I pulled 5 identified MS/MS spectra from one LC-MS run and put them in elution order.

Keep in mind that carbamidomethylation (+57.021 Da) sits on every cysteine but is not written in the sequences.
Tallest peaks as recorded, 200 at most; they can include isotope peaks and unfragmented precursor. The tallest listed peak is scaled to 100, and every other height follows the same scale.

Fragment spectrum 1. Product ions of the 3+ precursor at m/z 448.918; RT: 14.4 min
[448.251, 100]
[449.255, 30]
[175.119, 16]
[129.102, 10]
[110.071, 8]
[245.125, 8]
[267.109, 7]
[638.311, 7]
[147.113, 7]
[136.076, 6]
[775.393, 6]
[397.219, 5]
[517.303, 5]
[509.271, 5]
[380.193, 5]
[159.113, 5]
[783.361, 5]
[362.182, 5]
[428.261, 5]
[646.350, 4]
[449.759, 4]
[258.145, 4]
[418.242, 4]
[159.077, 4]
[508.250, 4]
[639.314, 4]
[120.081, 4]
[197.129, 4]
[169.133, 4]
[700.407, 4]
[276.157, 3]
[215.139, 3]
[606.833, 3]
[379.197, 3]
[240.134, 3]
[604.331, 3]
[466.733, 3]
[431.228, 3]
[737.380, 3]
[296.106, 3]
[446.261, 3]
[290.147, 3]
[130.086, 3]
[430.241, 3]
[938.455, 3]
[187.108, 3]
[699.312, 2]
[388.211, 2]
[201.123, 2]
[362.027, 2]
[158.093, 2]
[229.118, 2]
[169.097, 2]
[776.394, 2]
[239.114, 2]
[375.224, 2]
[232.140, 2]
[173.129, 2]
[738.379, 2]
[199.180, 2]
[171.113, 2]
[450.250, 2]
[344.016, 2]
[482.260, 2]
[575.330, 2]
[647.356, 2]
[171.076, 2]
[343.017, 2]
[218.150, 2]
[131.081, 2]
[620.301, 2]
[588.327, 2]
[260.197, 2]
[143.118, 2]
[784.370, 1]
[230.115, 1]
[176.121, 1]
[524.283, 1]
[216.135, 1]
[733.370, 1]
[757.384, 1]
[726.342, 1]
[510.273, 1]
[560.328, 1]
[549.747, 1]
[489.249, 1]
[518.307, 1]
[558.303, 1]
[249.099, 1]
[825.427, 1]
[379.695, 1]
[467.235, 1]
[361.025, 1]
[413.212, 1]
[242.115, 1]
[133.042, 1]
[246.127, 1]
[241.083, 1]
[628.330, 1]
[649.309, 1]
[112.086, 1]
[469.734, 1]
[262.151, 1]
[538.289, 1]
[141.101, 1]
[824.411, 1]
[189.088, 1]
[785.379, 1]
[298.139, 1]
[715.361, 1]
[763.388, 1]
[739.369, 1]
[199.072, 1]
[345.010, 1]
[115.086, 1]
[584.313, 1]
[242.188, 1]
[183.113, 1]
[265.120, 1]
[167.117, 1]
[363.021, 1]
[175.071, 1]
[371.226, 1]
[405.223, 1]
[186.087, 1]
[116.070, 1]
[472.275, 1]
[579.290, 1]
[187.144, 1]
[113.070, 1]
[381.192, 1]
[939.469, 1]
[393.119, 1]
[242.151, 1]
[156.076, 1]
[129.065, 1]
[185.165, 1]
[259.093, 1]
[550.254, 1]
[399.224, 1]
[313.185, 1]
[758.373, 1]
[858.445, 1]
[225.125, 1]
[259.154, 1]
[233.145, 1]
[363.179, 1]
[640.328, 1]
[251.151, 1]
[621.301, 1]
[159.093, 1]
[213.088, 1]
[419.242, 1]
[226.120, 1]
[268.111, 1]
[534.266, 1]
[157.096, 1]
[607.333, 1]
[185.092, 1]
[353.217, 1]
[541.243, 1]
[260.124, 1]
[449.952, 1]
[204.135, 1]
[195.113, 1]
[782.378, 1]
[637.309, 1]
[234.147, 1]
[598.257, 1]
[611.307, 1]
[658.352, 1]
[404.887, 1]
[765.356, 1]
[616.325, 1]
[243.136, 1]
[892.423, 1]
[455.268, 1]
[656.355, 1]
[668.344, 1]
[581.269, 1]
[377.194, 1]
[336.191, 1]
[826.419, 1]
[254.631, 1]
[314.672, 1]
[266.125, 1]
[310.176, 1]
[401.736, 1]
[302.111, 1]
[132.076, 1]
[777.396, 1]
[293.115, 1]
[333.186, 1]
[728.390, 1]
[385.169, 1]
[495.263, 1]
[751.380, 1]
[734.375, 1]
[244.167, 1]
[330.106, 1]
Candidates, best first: {"LKELQESAAVEK": "good"}
Formula: C58H101N15O21
Ion assignments: 129.102 is y1-H2O, 130.086 is y1-NH3, 147.113 is y1, 242.188 is b2, 258.145 is y2-H2O, 259.154 is y5++, 276.157 is y2, 353.217 is b3-H2O, 371.226 is b3, 375.224 is y3, 446.261 is y4, 517.303 is y5, 518.307 is y5 13C, 604.331 is y6, 616.325 is y11++, 715.361 is y7-H2O, 733.370 is y7, 734.375 is y7 13C

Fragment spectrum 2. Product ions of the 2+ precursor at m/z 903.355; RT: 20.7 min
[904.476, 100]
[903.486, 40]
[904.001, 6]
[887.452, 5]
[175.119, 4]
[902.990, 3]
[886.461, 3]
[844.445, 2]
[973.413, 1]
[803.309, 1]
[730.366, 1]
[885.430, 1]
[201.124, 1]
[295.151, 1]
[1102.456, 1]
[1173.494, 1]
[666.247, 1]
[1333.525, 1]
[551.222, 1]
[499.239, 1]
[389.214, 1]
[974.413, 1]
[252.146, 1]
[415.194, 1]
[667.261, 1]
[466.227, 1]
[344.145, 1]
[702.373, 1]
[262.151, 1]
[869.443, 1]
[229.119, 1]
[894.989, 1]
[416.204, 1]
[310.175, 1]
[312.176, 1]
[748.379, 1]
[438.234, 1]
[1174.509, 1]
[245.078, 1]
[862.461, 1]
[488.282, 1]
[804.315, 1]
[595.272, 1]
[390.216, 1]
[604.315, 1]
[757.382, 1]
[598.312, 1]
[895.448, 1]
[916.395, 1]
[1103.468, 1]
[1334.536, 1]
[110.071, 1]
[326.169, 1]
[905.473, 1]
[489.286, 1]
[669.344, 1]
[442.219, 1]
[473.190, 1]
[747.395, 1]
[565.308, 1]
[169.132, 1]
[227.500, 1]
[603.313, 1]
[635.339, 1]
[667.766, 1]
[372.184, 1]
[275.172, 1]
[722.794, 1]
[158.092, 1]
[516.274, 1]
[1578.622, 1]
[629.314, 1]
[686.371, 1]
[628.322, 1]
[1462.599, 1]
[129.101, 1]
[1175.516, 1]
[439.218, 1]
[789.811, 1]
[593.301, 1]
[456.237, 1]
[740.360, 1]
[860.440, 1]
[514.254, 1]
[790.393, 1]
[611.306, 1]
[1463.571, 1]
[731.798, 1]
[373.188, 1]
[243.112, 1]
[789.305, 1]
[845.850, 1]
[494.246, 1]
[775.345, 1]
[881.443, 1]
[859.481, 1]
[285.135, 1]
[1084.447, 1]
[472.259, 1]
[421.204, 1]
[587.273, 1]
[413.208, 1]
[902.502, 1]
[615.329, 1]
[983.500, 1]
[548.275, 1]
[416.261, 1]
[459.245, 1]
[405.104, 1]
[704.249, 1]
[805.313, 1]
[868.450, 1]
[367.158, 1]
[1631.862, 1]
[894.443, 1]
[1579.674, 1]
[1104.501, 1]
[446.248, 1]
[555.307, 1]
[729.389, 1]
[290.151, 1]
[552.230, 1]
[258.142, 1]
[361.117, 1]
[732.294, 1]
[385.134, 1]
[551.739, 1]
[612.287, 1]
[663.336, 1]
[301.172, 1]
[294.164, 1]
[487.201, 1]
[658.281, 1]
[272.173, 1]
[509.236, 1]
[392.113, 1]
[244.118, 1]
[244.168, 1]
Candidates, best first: {"DLDECAEGLHDCESR": "firm"}
Formula: C69H108N22O31S2
Ion assignments: 110.071 is H immonium, 158.092 is y1-NH3, 175.119 is y1, 201.124 is a2, 229.119 is b2, 262.151 is y2, 344.145 is b3, 361.117 is int. ECA, 405.104 is int. DEC, 473.190 is b4, 551.222 is y4, 551.739 is y9++, 552.230 is y4 13C, 666.247 is y5, 667.261 is y11++, 667.766 is y11++ 13C, 704.249 is b6, 722.794 is y12-H2O++, 731.798 is y12++, 732.294 is y12++ 13C, 789.305 is y13++, 789.811 is y13++ 13C, 803.309 is y6, 804.315 is y6 13C, 805.313 is y6 13C2, 845.850 is y14++, 916.395 is y7, 973.413 is y8, 974.413 is y8 13C, 1084.447 is y9-H2O, 1102.456 is y9, 1103.468 is y9 13C, 1173.494 is y10, 1333.525 is y11, 1334.536 is y11 13C

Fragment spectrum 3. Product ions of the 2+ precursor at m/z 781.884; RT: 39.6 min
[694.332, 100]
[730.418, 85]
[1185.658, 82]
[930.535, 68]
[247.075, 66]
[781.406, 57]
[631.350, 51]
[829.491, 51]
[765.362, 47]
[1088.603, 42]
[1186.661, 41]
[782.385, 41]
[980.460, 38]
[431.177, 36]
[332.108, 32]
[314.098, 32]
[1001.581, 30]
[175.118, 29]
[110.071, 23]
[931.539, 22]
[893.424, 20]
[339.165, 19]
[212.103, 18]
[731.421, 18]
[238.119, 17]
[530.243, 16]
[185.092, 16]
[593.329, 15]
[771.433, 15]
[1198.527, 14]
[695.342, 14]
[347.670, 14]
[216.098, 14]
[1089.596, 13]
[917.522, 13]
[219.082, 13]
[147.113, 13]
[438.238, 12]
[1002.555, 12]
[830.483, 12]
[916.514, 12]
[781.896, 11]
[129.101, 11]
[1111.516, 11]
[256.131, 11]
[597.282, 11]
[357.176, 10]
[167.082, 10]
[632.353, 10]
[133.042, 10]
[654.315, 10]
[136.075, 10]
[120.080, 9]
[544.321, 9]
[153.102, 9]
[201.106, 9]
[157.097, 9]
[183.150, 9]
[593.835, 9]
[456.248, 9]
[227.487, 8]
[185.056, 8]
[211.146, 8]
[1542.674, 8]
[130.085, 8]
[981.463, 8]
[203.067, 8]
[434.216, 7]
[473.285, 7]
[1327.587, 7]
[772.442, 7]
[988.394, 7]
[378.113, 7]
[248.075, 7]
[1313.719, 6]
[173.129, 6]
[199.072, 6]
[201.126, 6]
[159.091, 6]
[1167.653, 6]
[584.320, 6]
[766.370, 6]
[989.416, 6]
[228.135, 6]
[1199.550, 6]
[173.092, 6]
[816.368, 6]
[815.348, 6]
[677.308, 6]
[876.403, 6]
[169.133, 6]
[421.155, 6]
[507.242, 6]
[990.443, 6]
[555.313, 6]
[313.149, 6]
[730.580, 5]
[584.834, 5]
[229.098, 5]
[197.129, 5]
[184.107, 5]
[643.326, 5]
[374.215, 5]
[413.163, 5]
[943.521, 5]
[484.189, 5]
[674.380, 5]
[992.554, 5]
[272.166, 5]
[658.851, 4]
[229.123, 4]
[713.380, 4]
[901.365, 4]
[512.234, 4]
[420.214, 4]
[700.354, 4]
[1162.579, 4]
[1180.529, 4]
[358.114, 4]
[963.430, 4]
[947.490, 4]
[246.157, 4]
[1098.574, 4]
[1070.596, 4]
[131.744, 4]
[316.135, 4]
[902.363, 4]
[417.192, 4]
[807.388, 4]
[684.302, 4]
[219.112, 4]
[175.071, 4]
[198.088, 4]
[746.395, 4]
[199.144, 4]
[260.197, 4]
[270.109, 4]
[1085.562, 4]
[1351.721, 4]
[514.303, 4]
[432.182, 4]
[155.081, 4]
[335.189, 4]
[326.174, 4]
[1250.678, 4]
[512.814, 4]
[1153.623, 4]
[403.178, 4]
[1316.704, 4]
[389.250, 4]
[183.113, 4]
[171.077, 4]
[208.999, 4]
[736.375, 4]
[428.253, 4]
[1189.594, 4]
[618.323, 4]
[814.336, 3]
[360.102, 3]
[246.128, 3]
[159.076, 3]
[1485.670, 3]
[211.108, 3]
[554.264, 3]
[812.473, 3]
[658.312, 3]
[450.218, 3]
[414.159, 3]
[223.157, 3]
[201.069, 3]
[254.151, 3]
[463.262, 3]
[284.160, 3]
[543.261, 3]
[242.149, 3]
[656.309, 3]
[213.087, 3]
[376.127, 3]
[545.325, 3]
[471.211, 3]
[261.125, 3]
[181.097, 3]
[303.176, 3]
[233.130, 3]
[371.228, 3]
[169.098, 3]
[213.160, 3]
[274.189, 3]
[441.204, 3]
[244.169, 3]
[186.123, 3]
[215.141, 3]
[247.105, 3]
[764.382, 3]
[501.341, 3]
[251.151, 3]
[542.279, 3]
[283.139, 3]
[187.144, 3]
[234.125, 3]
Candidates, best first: {"MDMPSATVVSAVQAR": "firm"}
Formula: C64H111N19O22S2
Ion assignments: 175.118 is y1, 219.082 is a2, 238.119 is int. PSA-H2O, 246.157 is y2, 247.075 is b2, 256.131 is int. PSA, 357.176 is int. PSAT, 360.102 is b3-H2O, 371.228 is int. ATVV, 374.215 is y3, 378.113 is b3, 456.248 is int. PSATV, 473.285 is y4, 544.321 is y5, 545.325 is y5 13C, 555.313 is int. PSATVV, 584.320 is y12-H2O++, 593.329 is y12++, 593.835 is y12++ 13C, 631.350 is y6, 632.353 is y6 13C, 658.851 is y13++, 730.418 is y7, 731.421 is y7 13C, 812.473 is y8-NH3, 815.348 is b8-H2O, 829.491 is y8, 930.535 is y9, 931.539 is y9 13C, 1001.581 is y10, 1070.596 is y11-H2O, 1088.603 is y11, 1167.653 is y12-H2O, 1185.658 is y12, 1186.661 is y12 13C, 1316.704 is y13

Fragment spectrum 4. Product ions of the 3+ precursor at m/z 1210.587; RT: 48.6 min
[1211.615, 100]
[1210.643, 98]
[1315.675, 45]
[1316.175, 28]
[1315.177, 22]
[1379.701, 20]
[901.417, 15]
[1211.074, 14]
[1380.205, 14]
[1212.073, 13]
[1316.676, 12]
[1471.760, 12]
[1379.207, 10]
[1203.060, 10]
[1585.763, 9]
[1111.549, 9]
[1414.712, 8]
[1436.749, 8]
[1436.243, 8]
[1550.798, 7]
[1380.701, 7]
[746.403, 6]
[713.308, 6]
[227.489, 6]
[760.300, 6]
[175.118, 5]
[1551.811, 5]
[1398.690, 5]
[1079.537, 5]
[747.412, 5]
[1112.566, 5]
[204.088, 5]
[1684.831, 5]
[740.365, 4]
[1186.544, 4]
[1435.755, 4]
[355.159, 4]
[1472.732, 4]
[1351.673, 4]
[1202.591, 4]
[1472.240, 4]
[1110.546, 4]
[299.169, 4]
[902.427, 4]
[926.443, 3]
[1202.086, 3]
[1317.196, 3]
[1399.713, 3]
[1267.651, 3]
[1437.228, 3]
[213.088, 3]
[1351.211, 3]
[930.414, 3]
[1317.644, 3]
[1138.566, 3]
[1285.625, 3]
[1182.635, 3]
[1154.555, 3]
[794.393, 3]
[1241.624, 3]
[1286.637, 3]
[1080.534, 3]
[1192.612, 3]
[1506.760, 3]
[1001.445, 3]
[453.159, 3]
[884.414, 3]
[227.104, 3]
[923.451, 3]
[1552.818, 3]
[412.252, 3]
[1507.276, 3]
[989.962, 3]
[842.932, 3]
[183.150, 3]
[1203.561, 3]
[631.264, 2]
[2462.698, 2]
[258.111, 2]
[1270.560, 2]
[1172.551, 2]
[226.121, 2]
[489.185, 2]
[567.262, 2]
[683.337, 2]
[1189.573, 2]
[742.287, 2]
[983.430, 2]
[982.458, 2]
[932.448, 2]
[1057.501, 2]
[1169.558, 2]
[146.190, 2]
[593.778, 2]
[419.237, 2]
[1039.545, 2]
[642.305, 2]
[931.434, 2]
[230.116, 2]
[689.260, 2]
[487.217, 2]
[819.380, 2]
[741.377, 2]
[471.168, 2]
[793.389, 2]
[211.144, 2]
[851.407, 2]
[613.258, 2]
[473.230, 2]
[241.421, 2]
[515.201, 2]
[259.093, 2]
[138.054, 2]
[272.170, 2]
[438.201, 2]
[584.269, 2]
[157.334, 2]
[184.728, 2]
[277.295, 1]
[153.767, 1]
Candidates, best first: {"EEETEAAIGAPPAATEGPETKPVLMALGEGPGAEGPR": "good"}
Formula: C155H249N41O57S
Ion assignments: 175.118 is y1, 226.121 is int. GAP, 258.111 is int. GAE, 259.093 is b2, 272.170 is y2, 355.159 is int. PGAE, 471.168 is b4-H2O, 489.185 is b4, 683.337 is y7, 689.260 is b6, 740.365 is y8, 742.287 is b7-H2O, 760.300 is b7, 851.407 is y9-H2O, 926.443 is y10, 930.414 is b9, 983.430 is b10-H2O, 1001.445 is b10, 1110.546 is y12, 1138.566 is b23++, 1315.177 is y27++, 1315.675 is y27++ 13C, 1316.175 is y27++ 13C2, 1316.676 is y27++ 13C3, 1379.207 is y29++, 1379.701 is y29++ 13C, 1380.205 is y29++ 13C2, 1380.701 is y29++ 13C3, 1435.755 is y30++, 1506.760 is y32++, 1550.798 is y16, 1551.811 is y16 13C, 1552.818 is y16 13C2

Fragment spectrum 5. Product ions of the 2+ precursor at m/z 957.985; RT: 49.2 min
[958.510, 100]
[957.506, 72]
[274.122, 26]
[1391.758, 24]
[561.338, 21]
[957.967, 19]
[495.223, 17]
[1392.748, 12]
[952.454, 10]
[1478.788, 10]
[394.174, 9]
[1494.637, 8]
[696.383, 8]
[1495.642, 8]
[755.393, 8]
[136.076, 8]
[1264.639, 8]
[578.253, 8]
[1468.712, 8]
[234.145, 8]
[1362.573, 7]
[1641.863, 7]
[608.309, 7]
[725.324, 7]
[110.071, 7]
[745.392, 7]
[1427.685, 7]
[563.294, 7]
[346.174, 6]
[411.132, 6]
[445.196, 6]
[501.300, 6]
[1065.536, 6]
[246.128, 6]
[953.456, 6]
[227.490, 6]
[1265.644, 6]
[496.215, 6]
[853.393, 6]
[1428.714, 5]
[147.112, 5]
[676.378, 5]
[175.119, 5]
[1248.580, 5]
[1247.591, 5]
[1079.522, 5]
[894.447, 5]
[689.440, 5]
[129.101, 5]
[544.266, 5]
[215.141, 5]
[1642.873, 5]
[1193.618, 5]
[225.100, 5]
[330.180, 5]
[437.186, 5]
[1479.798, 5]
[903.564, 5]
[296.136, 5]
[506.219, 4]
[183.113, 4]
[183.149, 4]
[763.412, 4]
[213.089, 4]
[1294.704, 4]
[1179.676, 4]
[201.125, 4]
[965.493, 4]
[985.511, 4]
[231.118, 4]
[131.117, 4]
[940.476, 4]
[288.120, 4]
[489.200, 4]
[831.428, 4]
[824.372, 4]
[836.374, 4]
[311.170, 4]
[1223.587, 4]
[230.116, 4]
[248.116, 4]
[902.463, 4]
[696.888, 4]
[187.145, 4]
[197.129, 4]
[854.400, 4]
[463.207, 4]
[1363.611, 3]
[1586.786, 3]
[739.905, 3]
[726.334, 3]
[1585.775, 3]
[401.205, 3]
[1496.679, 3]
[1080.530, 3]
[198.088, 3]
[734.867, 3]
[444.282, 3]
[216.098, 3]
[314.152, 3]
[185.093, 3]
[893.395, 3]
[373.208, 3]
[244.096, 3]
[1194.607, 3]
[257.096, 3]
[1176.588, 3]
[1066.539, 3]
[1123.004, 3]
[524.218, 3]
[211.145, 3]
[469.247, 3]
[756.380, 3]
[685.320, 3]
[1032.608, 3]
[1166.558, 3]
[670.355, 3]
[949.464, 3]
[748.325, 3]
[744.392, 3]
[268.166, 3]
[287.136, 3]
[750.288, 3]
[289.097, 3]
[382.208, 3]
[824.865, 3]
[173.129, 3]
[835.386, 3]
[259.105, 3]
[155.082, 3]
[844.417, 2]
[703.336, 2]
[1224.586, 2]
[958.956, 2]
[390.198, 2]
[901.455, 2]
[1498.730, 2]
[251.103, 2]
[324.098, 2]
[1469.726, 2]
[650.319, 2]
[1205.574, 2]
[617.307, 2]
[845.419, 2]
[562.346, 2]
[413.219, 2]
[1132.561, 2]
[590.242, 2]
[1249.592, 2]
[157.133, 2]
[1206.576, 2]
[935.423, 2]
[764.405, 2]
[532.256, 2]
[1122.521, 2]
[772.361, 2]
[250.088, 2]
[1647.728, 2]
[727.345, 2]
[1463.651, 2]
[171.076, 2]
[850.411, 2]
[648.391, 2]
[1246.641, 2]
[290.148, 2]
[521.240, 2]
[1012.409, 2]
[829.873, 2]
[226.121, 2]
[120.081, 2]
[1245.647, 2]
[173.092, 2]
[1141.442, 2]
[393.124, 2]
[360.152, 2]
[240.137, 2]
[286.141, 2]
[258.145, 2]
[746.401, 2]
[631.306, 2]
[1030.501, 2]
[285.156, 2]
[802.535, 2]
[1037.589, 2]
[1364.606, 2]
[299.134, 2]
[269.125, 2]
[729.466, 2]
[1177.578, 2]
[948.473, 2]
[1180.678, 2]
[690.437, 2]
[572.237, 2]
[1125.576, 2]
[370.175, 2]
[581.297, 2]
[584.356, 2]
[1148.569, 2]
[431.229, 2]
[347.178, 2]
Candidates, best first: {"ICYSPDFETLKPGFLK": "firm"}
Formula: C90H135N19O25S
Ion assignments: 120.081 is F immonium, 129.101 is y1-H2O, 136.076 is Y immonium, 147.112 is y1, 246.128 is a2, 274.122 is b2, 393.124 is int. CYS-H2O, 411.132 is int. CYS, 437.186 is b3, 489.200 is int. PDFE, 524.218 is b4, 561.338 is y5, 562.346 is y5 13C, 590.242 is int. PDFET, 689.440 is y6, 690.437 is y6 13C, 696.383 is y12++, 696.888 is y12++ 13C, 739.905 is y13++, 901.455 is y15++, 903.564 is y8, 949.464 is precursor-NH3++, 1012.409 is b8, 1032.608 is y9, 1179.676 is y10, 1180.678 is y10 13C, 1294.704 is y11, 1391.758 is y12, 1478.788 is y13, 1479.798 is y13 13C, 1641.863 is y14, 1642.873 is y14 13C

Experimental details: Species of origin: Bos taurus. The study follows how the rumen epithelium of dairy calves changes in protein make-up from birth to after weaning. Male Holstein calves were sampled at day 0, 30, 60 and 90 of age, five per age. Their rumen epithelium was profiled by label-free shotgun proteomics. The sample: strain: Holstein; material: rumen epithelium. The enzyme used for digestion was trypsin. Instrument and fragmentation method: Q Exactive HF, HCD.